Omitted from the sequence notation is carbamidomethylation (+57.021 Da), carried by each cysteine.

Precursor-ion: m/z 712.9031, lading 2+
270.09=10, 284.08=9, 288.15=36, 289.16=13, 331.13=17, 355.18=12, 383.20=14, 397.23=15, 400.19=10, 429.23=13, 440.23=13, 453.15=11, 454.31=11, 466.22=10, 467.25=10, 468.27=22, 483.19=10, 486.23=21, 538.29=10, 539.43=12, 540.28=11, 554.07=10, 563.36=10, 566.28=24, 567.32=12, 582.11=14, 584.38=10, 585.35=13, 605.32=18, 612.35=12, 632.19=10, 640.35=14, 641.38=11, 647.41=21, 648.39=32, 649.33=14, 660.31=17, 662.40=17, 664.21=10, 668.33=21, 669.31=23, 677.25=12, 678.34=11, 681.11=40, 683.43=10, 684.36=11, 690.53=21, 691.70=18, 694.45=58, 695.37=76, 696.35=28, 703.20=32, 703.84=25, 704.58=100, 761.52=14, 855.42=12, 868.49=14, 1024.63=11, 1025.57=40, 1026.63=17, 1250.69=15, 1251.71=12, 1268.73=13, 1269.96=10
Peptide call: RIAVVGLSNNPER
Confidence: 0.98
Other candidates: none
Formula: C60H105N21O19 | Monoisotopic mass: 1423.7896 Da | Error: +1.5 ppm | Matched intensity: 11% | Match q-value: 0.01 | Neutral mass: 1423.792 Da
Explained peaks:
- 270.09: b2
- 383.20: y3-H2O
- 440.23: b4
- 539.43: b5
- 612.35: y5-NH3
- 703.84: precursor-H2O^2
- 1024.63: b10
- 1250.69: b12
- 1251.71: b12 13C
- 1268.73: y12

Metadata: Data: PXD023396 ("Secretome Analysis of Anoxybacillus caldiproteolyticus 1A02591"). Organism(s): Thermaerobacillus caldiproteolyticus. Secreted proteases of a thermophilic deep-sea hydrothermal vent bacterium were surveyed to understand its role in organic nitrogen degradation. The strain was grown in casein medium and the culture supernatant proteome was analysed in a single run. Sample details: strain: 1A02591; material: culture supernatant (secretome); medium: casein medium (0.3% casein, 0.2% yeast extract, artificial seawater, pH 7.5); time: 12 h growth at 55°C; extract: TCA/acetone precipitated proteins, trypsin digest; genome: JAEILW000000000. Digestion was done with trypsin. Acquisition: CID on LTQ Orbitrap Elite. Fragment tolerance: 0.5 m/z.